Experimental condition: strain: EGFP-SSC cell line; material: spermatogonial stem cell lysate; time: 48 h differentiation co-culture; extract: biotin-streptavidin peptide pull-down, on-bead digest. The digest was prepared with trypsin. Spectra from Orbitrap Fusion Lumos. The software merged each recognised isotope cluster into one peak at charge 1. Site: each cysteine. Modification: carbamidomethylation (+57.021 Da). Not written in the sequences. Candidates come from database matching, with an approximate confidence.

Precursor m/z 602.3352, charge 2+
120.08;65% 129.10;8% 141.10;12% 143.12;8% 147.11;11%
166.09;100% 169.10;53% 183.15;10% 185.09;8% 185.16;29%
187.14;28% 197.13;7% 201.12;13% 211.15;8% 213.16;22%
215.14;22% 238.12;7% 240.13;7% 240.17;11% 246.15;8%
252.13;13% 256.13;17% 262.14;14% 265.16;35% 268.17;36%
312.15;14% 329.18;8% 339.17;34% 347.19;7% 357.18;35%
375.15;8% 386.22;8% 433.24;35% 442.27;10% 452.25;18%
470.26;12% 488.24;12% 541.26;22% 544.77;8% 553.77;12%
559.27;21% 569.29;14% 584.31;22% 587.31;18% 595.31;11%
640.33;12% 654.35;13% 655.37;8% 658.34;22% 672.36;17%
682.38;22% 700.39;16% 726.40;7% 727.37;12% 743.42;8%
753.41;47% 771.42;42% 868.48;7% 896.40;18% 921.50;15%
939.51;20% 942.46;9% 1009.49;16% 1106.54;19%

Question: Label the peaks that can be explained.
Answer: 166.09 [y1], 265.16 [y2], 433.24 [y4], 213.16 [b2], 587.31 [b6], 700.39 [b7], 771.42 [b8], 868.48 [b9], 939.51 [b10], 569.29 [b6-H2O], 682.38 [b7-H2O], 753.41 [b8-H2O], 921.50 [b10-H2O], 185.16 [a2], 141.10 [int(AP-CO)], 169.10 [int(AP)], 187.14 [int(LT-CO)], 197.13 [int(LT-H2O)], 215.14 [int(LT)], 240.13 [int(APA)], 268.17 [int(PAV)], 375.15 [int(TGSE)], 120.08 [imm(F)]

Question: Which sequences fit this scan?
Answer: VLTGSELAPAVF (high, 99%)

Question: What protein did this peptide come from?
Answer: Scm polycomb group protein like 2 (Scml2, B1AVB3), residues 125 to 136.

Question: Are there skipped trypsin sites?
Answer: No.

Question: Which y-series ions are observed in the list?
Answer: y1, y2 and y4.

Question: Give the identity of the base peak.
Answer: m/z 166.09 represents y1, namely the last residue (F), charge 1+.